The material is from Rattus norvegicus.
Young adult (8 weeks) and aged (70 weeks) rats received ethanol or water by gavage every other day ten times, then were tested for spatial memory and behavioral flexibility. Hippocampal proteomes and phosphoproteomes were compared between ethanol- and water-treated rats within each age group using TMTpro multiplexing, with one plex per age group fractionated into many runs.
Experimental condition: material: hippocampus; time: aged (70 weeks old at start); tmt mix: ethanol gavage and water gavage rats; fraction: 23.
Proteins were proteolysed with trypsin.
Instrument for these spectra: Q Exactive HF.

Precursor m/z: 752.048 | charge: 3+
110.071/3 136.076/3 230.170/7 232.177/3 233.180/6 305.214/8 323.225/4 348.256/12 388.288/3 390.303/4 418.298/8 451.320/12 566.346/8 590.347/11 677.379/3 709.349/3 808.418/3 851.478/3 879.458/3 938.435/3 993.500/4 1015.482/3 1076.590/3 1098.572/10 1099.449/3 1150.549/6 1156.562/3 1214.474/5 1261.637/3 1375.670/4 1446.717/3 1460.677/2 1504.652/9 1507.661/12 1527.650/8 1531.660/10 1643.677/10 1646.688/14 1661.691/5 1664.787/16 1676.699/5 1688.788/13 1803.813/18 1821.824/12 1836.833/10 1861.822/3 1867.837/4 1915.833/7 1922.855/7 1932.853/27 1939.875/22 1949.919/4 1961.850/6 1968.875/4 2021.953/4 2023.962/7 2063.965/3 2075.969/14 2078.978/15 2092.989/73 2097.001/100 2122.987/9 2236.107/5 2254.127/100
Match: unidentified
Measured neutral mass: 2253.122 Da